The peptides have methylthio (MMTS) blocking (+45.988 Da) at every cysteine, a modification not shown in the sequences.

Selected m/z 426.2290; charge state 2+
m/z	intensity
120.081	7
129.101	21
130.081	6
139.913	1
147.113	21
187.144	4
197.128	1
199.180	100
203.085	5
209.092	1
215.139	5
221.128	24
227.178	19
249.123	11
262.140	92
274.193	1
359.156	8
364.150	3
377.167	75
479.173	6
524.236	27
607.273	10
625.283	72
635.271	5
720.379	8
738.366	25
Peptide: IITFN[Deamidated]DK (strong)
Modifications: deamidation on N5 | Calculated monoisotopic mass: 850.4436 Da | Mass error: -0.2 ppm | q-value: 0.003 | Precursor neutral mass: 850.443 Da | Order not shown by the fragments: none
Assigned peaks: 147.113 -> y1, 262.140 -> y2, 377.167 -> y3, 524.236 -> y4, 625.283 -> y5, 738.366 -> y6, 227.178 -> b2, 129.101 -> y1-H2O, 359.156 -> y3-H2O, 607.273 -> y5-H2O, 199.180 -> a2, 187.144 -> int IT-CO, 197.128 -> int IT-H2O, 215.139 -> int IT, 221.128 -> int TF-CO, 249.123 -> int TF, 364.150 -> int TFN[Deamidated], 120.081 -> Imm-F

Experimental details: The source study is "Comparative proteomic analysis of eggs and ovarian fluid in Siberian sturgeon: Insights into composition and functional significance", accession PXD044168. The sample analysed here came from Acipenser baerii. The proteins were cleaved with trypsin. Instrument | Orbitrap Exploris 480.